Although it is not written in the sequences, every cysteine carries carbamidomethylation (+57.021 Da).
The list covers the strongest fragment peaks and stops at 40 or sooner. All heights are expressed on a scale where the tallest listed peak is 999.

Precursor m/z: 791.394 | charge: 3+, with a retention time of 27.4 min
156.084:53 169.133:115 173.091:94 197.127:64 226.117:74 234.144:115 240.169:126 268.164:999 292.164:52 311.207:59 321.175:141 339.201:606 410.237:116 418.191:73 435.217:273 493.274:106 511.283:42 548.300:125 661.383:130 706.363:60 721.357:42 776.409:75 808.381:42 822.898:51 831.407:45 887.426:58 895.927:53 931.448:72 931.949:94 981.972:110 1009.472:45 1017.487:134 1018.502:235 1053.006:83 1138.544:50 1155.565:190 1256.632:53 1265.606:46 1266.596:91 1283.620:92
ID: (+26.02)-AGLAATAESYKQHNQDLINSSK
Match confidence: 90%
Matched intensity: 90%
Protein's organism: Flavobacterium johnsoniae
Measured neutral mass: 2371.160 Da
Residues the ladder does not order: A1-L3, S9-Y10, N14-Q15, S21-K22
Matched peaks:
  173.091 int AT
  234.144 y2
  240.169 a3
  268.164 b3
  292.164 int YK
  311.207 a4
  321.175 y3
  339.201 b4
  410.237 b5
  418.191 y4-NH3
  435.217 y4
  493.274 b6-H2O
  511.283 b6
  548.300 y5
  661.383 y6
  706.363 y12++
  776.409 y7
  822.898 y14-NH3++
  831.407 y14++
  887.426 y15-NH3++
  895.927 y15++
  931.448 y16++
  931.949 y16++ M+1
  981.972 y17++
  1017.487 y18++
  1018.502 y9
  1053.006 y19++
  1138.544 y10-NH3
  1155.565 y10
  1265.606 y11-H2O
  1266.596 y11-NH3
  1283.620 y11

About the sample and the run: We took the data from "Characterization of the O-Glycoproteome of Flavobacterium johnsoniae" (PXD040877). The origin of the sample is Flavobacterium johnsoniae UW101. Conditions of this sample: strain: UW101; material: soluble fraction; extract: SDS-PAGE gel bands, trypsin digest. Digestion was done with trypsin. Instrument for these spectra: Orbitrap Fusion Lumos.